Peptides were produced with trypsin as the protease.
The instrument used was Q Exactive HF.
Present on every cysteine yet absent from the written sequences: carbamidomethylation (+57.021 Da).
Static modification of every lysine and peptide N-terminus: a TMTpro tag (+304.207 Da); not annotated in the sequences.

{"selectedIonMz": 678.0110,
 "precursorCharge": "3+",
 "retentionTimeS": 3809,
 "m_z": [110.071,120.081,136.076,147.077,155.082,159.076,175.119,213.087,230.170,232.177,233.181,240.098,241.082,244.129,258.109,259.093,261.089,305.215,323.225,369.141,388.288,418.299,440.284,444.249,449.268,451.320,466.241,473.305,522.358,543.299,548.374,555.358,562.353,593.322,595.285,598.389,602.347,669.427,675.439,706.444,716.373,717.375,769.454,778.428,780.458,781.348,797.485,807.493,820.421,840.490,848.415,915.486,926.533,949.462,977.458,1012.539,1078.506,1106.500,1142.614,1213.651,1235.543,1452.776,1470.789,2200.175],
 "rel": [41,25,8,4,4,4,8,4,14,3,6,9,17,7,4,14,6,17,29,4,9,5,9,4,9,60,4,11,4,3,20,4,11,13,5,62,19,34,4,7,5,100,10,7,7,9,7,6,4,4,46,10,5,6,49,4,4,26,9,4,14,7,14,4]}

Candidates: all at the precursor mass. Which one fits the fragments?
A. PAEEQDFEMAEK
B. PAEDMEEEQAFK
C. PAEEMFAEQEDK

B
Ion types: b and y; matched: 3 for A, 12 for B and 3 for C.

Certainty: 99%
Peaks accounted for:
y1 +K 451.320
y2 +F 598.389
y3 +A 669.427
y4 +Q 797.485
y5 +E 926.533
b2 +PA 473.305
b3 +E 602.347
b4 +D 717.375
b5 +M 848.415
b6 +E 977.458
b7 +E 1106.500
b8 +E 1235.543
y4-NH3 780.458
a5 820.421
a6 949.462
a7 1078.506
int. EQ-H2O 240.098
int. EE-H2O 241.082
int. EQ 258.109
int. EE 259.093
int. ME 261.089
immonium F 120.081
intact tag 305.215